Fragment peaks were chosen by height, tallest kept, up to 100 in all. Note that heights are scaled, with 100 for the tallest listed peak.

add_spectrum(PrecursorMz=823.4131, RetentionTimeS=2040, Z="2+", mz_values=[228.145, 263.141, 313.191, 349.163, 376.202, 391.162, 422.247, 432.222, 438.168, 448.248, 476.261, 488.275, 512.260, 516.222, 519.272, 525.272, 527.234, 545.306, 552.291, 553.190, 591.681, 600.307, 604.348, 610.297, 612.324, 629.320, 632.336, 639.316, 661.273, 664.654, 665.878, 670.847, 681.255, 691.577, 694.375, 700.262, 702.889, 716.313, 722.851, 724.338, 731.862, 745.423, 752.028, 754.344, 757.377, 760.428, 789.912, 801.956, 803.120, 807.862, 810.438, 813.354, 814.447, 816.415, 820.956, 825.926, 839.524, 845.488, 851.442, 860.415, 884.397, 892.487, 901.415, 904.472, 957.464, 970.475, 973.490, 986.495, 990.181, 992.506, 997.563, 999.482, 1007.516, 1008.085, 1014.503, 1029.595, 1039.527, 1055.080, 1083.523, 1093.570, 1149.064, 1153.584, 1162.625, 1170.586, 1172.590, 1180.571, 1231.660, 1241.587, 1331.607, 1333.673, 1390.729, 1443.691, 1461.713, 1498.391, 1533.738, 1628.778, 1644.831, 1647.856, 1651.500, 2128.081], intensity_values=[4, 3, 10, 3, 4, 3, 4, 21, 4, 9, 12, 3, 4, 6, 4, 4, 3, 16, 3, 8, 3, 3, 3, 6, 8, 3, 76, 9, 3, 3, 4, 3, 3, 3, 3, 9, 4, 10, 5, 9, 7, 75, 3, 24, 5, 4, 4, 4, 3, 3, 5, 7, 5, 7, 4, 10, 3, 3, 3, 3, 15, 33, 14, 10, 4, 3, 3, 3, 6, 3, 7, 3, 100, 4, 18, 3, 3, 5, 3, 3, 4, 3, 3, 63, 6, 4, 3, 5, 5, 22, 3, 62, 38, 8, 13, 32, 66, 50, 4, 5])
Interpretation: LAQYYDFLSIQER (very high)
Modified residues: none | Calculated mass: 1644.8148 Da | Mass error: -1.9 ppm | Intensity explained: 52%
Peak assignments:
313.191 → b_3
432.222 → y_3
545.306 → y_4
632.336 → y_5
639.316 → b_5
722.851 → y_11-NH3^2
745.423 → y_6
754.344 → b_6
884.397 → b_7-NH3
892.487 → y_7
901.415 → b_7
1007.516 → y_8
1014.503 → b_8
1083.523 → b_9-H2O
1170.586 → y_9
1443.691 → y_11-H2O
1461.713 → y_11

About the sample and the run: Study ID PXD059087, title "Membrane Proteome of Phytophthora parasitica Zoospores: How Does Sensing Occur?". Origin (species): Phytophthora nicotianae. Peptides were generated by digestion with trypsin. Measurements were performed with timsTOF Pro as the instrument.